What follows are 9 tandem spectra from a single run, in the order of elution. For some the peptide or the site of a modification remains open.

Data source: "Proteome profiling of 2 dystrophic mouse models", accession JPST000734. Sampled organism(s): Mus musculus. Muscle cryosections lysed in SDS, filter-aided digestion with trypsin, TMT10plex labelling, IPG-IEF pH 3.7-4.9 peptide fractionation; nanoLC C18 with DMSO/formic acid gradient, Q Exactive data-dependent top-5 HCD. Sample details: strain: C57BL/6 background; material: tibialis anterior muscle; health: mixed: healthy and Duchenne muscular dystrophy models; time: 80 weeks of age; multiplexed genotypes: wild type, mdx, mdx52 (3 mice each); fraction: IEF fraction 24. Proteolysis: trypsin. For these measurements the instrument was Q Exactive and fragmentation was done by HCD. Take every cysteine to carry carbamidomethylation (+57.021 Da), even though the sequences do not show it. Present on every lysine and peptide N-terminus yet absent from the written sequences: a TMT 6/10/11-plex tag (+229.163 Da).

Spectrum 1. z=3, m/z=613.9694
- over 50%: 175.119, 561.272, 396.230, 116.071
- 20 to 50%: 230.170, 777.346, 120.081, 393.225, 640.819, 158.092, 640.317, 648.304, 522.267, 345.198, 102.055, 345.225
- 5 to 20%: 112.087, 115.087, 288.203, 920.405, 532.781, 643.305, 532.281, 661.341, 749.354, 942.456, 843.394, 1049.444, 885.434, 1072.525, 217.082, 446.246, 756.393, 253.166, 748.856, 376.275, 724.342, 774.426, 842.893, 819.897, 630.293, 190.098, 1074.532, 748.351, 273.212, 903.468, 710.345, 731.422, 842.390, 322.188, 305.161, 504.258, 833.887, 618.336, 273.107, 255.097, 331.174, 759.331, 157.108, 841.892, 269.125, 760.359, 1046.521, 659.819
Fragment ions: y1+ (175.119), b3+ (561.272), y6++ (396.230), intact tag (230.170), b5+ (777.346), imm(F) (120.081), y3+ (393.225), y10++ isotope (640.819), y1-NH3+ (158.092), y10++ (640.317), b4+ (648.304), y4+ (522.267), b1+ (345.198), imm(E) (102.055), imm(R-NH3) (112.087), b6+ (920.405), y8++ isotope (532.781), y8++ (532.281), y5-NH3+ (661.341), a5+ (749.354), b7+ (1049.444), internal TD (217.082), b2+ (446.246), y12++ isotope (748.856), b10++ (724.342), y6-NH3+ (774.426), b4-H2O+ (630.293), y12++ (748.351), y7-NH3+ (903.468), y2+ (322.188), y2-NH3+ (305.161), y4-H2O+ (504.258), internal EE[Methyl] (273.107), internal EE[Methyl]-H2O (255.097), y5-NH3++ (331.174), b5-H2O+ (759.331), y1-H2O+ (157.108), y8-NH3+ (1046.521), b9++ (659.819)
Putative peptide: DTDSEE[Methyl]EIREAFR
Match confidence: 0.90

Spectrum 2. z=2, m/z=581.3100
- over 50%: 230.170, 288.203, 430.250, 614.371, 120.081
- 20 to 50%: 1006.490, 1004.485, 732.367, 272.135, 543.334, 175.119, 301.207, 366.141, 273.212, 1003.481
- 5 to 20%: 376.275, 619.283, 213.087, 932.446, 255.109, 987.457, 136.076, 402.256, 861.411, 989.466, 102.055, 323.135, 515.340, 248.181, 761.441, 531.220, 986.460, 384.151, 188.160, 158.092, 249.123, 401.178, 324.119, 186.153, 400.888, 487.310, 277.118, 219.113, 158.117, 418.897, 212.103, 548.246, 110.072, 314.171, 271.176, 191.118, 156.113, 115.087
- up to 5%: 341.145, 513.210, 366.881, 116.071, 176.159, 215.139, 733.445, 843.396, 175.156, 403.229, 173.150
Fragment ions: intact tag (230.170), b2+ (430.250), b4+ (614.371), imm(F) (120.081), y6+ (732.367), y2+ (272.135), b3+ (543.334), y1+ (175.119), b1+ (301.207), a1+ (273.212), y5+ (619.283), y2-NH3+ (255.109), a2+ (402.256), y7+ (861.411), imm(E) (102.055), a3+ (515.340), b5+ (761.441), y4-NH3+ (531.220), y3-NH3+ (384.151), y1-NH3+ (158.092), internal FE-CO (249.123), y3+ (401.178), internal FE (277.118), internal AF (219.113), y4+ (548.246), internal EIA (314.171), internal AF-CO (191.118), a5+ (733.445), y7-H2O+ (843.396)
Putative peptide: AEIAFED[Dehydrated]R
Match confidence: 0.90

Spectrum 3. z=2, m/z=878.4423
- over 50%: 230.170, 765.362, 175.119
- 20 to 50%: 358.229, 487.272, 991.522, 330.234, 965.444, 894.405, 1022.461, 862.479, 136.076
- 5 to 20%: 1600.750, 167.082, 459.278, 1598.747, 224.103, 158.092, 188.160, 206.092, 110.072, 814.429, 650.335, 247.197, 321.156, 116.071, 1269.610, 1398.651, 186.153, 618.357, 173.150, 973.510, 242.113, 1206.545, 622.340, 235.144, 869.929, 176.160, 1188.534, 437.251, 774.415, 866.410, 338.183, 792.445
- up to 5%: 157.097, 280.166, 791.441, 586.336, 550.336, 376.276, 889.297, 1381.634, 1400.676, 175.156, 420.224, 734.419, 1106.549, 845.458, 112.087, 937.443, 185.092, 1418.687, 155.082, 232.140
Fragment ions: intact tag (230.170), b4+ (765.362), y1+ (175.119), b1+ (358.229), b2+ (487.272), y9+ (991.522), a1+ (330.234), b6+ (965.444), b5+ (894.405), b7+ (1022.461), y8+ (862.479), imm(Y) (136.076), a2+ (459.278), y1-NH3+ (158.092), imm(H) (110.072), b3+ (650.335), y11+ (1269.610), y12+ (1398.651), y9-H2O+ (973.510), internal AGP[Oxidation] (242.113), a3+ (622.340), precursor-NH3++ (869.929), y7-NH3+ (774.415), a5+ (866.410), y7+ (791.441), y12-NH3+ (1381.634), y6+ (734.419), y10+ (1106.549), y8-NH3+ (845.458), imm(R-NH3) (112.087), a6+ (937.443)
Putative peptide: QEYDEAGP[Oxidation]PIVHR
Match confidence: 0.15
Could also be: QEYDEAGPP[Oxidation]IVHR, probability 0.15; QEYDEAGPPIVH[Oxidation]R, probability 0.10

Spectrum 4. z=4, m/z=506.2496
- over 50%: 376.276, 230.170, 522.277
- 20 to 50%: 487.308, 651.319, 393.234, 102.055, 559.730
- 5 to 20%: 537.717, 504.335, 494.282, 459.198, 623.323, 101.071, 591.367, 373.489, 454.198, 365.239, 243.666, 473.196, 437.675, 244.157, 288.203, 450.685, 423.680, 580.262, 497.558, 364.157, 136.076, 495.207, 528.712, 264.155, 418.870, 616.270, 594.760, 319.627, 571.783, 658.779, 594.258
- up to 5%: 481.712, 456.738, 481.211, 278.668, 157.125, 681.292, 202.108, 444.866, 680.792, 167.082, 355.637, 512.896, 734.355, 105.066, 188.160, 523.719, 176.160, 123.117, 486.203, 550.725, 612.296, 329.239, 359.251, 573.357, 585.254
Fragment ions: y1+ (376.276), intact tag (230.170), b2+ (522.277), y2-NH3+ (487.308), b3+ (651.319), b1+ (393.234), imm(E) (102.055), y2+ (504.335), a2+ (494.282), a3+ (623.323), imm(Q) (101.071), y3+ (591.367), a1+ (365.239), y2-NH3++ (244.157), imm(Y) (136.076), y8++ (571.783), b4-H2O+ (734.355), y1-NH3+ (359.251), y3-H2O+ (573.357)
Putative peptide: YEETQAELEASQK with a calcium ion in place of two protons (+37.947 Da) (unlocalised)
Match confidence: 0.90

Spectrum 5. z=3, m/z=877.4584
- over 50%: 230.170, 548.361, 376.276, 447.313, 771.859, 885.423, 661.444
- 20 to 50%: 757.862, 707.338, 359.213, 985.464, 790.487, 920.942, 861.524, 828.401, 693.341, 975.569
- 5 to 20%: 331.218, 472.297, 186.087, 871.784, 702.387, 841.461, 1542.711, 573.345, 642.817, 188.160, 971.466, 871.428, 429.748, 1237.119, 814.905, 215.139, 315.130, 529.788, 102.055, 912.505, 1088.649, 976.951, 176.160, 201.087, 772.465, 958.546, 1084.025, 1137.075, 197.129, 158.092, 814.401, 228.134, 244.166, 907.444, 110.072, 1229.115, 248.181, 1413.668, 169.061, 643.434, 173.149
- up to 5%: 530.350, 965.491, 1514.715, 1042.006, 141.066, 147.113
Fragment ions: intact tag (230.170), y3+ (548.361), y1+ (376.276), y2+ (447.313), b11++ (771.859), b13++ (885.423), y4+ (661.444), b10++ (707.338), b1+ (359.213), b15++ (985.464), y5+ (790.487), b14++ (920.942), y6+ (861.524), b12++ (828.401), y7+ (975.569), a1+ (331.218), b2+ (472.297), internal NA (186.087), precursor-NH3+++ (871.784), b4+ (702.387), b5-NH3+ (841.461), b11+ (1542.711), b3+ (573.345), b9++ (642.817), b5++ (429.748), internal LT (215.139), internal NAE (315.130), b7++ (529.788), imm(E) (102.055), b6-NH3+ (912.505), y8+ (1088.649), b15-NH3++ (976.951), internal AE (201.087), y7-NH3+ (958.546), b17-NH3++ (1084.025), internal LT-H2O (197.129), internal NA-CO (158.092), internal IN (228.134), b10+ (1413.668), y4-H2O+ (643.434), y3-H2O+ (530.350), a11+ (1514.715), b16++ (1042.006)
Putative peptide: ELTERAED[Dehydrated]EEEINAELTAK
Match confidence: 0.75
Could also be: ELTERAEDE[Dehydrated]EEINAELTAK, probability 0.10

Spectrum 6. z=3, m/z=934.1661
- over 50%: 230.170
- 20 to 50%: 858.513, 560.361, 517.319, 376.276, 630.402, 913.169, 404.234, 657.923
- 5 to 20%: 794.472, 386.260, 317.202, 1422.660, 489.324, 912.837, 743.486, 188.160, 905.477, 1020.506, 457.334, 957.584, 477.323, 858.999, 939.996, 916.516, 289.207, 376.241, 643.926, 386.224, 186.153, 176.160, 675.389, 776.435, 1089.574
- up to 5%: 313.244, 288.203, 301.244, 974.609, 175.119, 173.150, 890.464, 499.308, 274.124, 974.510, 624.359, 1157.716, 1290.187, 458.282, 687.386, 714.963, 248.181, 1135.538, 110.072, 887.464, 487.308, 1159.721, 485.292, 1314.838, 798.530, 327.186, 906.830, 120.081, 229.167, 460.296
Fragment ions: intact tag (230.170), b6+ (858.513), y3-CH4SO+ (560.361), b3+ (517.319), y1+ (376.276), b4+ (630.402), precursor-CH4SO+++ isotope (913.169), b2+ (404.234), b8++ (657.923), b1+ (317.202), y10-CH4SO+ (1422.660), a3+ (489.324), precursor-CH4SO+++ (912.837), b5+ (743.486), y6-CH4SO+ (905.477), y13-H2O++ (1020.506), internal VK (457.334), b7+ (957.584), y2+ (477.323), b11++ (858.999), b12++ (916.516), a1+ (289.207), a2+ (376.241), b2-H2O+ (386.224), y4-CH4SO+ (675.389), y5-CH4SO+ (776.435), b3-H2O+ (499.308), y3+ (624.359), y8-CH4SO+ (1135.538), b8+ (1314.838), y2-NH3+ (460.296)
Putative peptide: SSILLDVKPW[Trp->Kynurenin]DDETDM[Oxidation]TK
Match confidence: 0.85

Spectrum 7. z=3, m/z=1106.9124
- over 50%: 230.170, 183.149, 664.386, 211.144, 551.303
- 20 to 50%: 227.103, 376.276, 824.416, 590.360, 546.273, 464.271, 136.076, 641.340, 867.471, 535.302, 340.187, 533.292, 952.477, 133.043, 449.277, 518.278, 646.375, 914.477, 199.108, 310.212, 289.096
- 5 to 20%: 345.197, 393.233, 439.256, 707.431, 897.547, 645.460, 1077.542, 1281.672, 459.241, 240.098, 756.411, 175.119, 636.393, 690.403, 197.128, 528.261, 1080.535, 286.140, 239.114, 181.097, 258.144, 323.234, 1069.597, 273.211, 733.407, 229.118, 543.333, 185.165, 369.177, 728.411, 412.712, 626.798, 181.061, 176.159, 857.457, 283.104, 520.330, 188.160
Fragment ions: intact tag (230.170), y1+ (376.276), y5++ (590.360), b4+ (546.273), imm(Y) (136.076), a4+ (518.278), b8+ (914.477), b1+ (345.197), y3+ (707.431), b9+ (1077.542), b3+ (459.241), b6+ (756.411), y3-NH3+ (690.403), b4-H2O+ (528.261), a6+ (728.411), b7+ (857.457)
Putative peptide: DGGSPITGYLVEYQEEGDKDW[Dioxidation]IK
Match confidence: 0.40

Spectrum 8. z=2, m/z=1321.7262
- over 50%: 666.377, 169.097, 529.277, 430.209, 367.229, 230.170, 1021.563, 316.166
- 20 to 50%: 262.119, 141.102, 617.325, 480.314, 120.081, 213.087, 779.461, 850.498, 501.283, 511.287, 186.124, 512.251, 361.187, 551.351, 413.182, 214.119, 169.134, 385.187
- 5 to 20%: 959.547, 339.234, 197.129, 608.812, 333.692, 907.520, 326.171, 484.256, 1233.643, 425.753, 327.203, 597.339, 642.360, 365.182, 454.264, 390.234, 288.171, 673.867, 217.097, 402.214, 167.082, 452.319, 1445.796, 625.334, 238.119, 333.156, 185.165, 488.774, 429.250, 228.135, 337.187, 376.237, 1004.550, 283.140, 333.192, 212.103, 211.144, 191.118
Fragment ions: b4+ (666.377), internal PAFNV (529.277), internal PAFN (430.209), b1+ (367.229), intact tag (230.170), b8+ (1021.563), internal PAF (316.166), b2+ (480.314), imm(F) (120.081), b5+ (779.461), b6+ (850.498), internal FNV (361.187), b3+ (551.351), a1+ (339.234), b7+ (907.520), internal PDL (326.171), b10+ (1233.643), internal NVI (327.203), internal PAFNVI (642.360), a2+ (452.319), b12+ (1445.796), internal AFN (333.156)
Putative peptide: HIADLAGNPDLVLPVPAFNVINGG
Match confidence: 0.90

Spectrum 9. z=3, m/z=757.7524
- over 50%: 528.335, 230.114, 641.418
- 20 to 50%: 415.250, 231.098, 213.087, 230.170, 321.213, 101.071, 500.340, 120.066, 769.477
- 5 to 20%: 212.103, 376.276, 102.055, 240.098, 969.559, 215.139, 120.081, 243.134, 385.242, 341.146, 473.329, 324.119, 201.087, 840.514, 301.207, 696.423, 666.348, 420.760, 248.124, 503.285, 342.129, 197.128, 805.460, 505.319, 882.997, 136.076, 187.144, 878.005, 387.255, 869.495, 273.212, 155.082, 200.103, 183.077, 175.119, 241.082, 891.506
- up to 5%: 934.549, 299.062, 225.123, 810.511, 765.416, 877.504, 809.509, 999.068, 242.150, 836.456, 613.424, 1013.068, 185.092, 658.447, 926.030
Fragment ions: b3+ (528.335), y2-H2O+ (230.114), b4+ (641.418), b2+ (415.250), y2-NH3+ (231.098), intact tag (230.170), imm(Q) (101.071), a3+ (500.340), y1+ (120.066), b5+ (769.477), y1-H2O+ (102.055), b7+ (969.559), internal TL (215.139), internal EI (243.134), internal AE (201.087), b6+ (840.514), b1+ (301.207), y2+ (248.124), internal TL-H2O (197.128), b12++ (805.460), internal TL-CO (187.144), a2+ (387.255), a1+ (273.212), internal QA (200.103), internal AE-H2O (183.077), b14++ (891.506), internal EI-H2O (225.123), internal LQ (242.150), a4+ (613.424)
Putative peptide: ANLLQAEIEELRATLEQT
Match confidence: 0.99